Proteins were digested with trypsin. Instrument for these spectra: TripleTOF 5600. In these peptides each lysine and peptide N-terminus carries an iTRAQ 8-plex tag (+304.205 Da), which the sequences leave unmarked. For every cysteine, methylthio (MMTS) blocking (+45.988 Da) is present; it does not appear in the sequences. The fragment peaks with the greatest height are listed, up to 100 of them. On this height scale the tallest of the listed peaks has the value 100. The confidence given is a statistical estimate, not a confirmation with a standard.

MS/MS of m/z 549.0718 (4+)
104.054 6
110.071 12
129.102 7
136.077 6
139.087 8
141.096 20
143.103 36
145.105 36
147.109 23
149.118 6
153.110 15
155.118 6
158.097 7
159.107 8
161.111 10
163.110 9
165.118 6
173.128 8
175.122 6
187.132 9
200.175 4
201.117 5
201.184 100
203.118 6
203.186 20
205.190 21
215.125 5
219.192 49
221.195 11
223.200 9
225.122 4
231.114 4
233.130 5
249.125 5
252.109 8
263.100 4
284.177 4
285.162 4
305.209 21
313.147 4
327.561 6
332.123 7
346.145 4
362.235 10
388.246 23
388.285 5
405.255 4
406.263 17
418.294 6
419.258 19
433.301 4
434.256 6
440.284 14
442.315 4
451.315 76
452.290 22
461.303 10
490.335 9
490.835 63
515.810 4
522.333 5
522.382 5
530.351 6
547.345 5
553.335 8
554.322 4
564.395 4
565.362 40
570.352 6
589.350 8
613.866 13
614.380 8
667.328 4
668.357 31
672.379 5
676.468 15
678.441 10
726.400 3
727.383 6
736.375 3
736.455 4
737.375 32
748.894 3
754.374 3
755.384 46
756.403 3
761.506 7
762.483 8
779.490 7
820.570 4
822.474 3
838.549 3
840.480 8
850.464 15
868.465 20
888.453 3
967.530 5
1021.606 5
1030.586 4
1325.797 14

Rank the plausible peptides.
TFDSIVMDPKK
P(correct): 0.99

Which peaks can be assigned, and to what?
451.315 (y1), 490.835 (y3 2+), 755.384 (b4), 737.375 (b4-H2O), 668.357 (b3), 305.209 (tag ion), 868.465 (b5), 406.263 (b1), 850.464 (b5-H2O), 1325.797 (y6), 613.866 (y5 2+), 553.335 (b2), 104.054 (M immonium), 327.561 (y3 3+), 967.530 (b6), 442.315 (y2 2+)

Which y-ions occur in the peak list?
y1, y2, y3, y5 and y6.

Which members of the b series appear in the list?
b1, b2, b3, b4, b5 and b6.

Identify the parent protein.
Protein disulfide-isomerase A4 (PDIA4, P13667), residues 534 to 544.

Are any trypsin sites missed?
Yes, 1; the enzyme did not cut after K10.